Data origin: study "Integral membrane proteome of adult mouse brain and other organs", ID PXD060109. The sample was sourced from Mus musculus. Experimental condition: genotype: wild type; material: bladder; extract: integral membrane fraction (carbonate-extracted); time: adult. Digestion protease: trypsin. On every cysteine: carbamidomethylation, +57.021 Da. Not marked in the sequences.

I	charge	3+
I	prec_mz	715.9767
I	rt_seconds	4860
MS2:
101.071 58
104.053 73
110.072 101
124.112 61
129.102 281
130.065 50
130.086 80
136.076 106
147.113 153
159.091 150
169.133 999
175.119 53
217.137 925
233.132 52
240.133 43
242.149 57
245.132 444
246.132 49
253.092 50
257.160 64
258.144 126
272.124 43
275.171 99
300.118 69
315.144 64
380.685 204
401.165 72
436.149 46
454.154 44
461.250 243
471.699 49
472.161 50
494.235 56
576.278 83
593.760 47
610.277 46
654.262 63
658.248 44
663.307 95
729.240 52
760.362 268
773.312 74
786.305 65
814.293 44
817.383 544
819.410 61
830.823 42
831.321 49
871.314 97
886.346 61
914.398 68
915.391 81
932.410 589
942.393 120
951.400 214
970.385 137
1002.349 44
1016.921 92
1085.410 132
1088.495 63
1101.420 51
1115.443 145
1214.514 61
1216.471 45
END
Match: LMLQDHCCGVN(deam)GPSDWQK
Confidence: near certain, 99%
Modified residues: deamidation on N11
Molecular formula: C89H136N26O30S3
Backbone bonds with an ion: 14 of 17
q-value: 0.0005
Observed mass: 2144.908 Da
Residues whose order the peaks leave open: L3-Q4, H6-C8
Explained peaks: 101.071 [Imm-Q]; 104.053 [Imm-M]; 110.072 [Imm-H]; 129.102 [y(1)-H2O]; 130.086 [y(1)-NH3]; 147.113 [y(1)]; 159.091 [Imm-W]; 217.137 [a(2)]; 242.149 [int(LQ)]; 245.132 [b(2)]; 246.132 [b(2) isotope]; 253.092 [int(DH)]; 257.160 [y(2)-H2O]; 258.144 [y(2)-NH3]; 272.124 [int(GVN(deam))]; 275.171 [y(2)]; 300.118 [int(PSD)]; 315.144 [int(WQ)]; 380.685 [y(6)++]; 461.250 [y(3)]; 494.235 [int(LQDH)]; 576.278 [y(4)]; 663.307 [y(5)]; 760.362 [y(6)]; 773.312 [y(13)++]; 817.383 [y(7)]; 830.823 [y(14)++]; 831.321 [y(14)++ isotope]; 886.346 [y(15)-NH3++]; 914.398 [y(8)-H2O]; 915.391 [y(8)-NH3]; 932.410 [y(8)]; 942.393 [y(16)-H2O++]; 951.400 [y(16)++]; 1016.921 [y(17)++]; 1088.495 [y(10)]; 1115.443 [b(9)]; 1214.514 [b(10)]